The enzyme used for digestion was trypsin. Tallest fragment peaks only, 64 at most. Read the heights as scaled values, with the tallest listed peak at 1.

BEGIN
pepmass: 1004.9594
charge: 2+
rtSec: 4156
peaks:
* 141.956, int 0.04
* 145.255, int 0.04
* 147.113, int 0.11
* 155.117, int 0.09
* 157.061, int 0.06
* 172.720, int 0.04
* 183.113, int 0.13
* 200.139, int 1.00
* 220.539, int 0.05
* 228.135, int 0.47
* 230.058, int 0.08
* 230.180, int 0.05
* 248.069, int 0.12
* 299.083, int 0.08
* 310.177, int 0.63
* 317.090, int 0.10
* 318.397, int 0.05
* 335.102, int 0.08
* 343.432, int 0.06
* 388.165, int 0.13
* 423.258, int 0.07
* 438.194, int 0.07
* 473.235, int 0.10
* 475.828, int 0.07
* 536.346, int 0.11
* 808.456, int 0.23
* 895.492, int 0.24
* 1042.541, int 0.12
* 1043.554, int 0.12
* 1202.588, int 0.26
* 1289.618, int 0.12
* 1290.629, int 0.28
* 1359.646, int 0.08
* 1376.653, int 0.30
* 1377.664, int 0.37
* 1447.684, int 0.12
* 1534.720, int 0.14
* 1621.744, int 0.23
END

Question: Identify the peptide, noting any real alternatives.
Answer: NIC[+57.0215]SSASSC[+57.0215]FSGSQLIYK - high, 99%

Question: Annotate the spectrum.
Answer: 200.139 [a2], 310.177 [y2], 228.135 [b2], 1377.664 [y12+i], 1376.653 [y12], 1202.588 [y10], 895.492 [y8], 808.456 [y7], 1621.744 [y15], 1534.720 [y14], 388.165 [b3], 1447.684 [y13], 1289.618 [y11], 248.069 [internal C[+57.0215]S], 536.346 [y4], 147.113 [y1], 317.090 [internal C[+57.0215]SS-H2O], 230.058 [internal C[+57.0215]S-H2O], 335.102 [internal C[+57.0215]SS], 423.258 [y3]

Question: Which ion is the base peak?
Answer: The ion observed at m/z 200.139 is a2. It represents the first 2 residues (NI), charge 1+, minus CO.

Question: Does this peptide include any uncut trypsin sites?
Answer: None were missed.

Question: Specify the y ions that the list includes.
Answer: y1, y2, y3, y4, y7, y8, y10, y11, y12, y13, y14 and y15.